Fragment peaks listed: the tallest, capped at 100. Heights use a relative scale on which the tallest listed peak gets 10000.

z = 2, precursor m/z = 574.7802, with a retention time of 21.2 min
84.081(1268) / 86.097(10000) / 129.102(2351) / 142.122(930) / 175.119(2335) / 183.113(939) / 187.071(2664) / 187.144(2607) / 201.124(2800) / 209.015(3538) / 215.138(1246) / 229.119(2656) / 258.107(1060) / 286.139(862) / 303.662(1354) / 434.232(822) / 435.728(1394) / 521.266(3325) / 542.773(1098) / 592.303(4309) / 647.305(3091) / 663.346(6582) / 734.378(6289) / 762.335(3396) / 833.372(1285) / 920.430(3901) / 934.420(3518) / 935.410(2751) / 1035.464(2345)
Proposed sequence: LDGEAAASGTTR
Match probability: 99%
PTMs: none | Chemical formula: C45H77N15O20 | Share of listed intensity explained: 62% | Bond coverage: 9 of 11 | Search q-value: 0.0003 | Neutral mass: 1147.546 Da
Peaks accounted for: 86.097 is L/I immonium | 175.119 is y1 | 187.071 is internal GE | 201.124 is a2 | 229.119 is b2 | 258.107 is internal GEA | 286.139 is b3 | 434.232 is y4 | 521.266 is y5 | 592.303 is y6 | 663.346 is y7 | 734.378 is y8 | 920.430 is y10 | 1035.464 is y11

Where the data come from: The sample under study is from Burkholderia sp. H5.7(2011). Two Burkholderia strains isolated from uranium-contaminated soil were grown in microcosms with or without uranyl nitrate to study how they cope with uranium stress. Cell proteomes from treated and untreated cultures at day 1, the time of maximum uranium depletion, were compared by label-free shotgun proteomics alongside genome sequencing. Sample conditions: strain: SRS-46; genome: SAMN08567954; material: cells; treatment: untreated (no uranium); dose: 0 µM uranium; time: 1 day; medium: 4 M medium with 0.04% yeast extract. Digestion: trypsin. MS instrument: Q Exactive.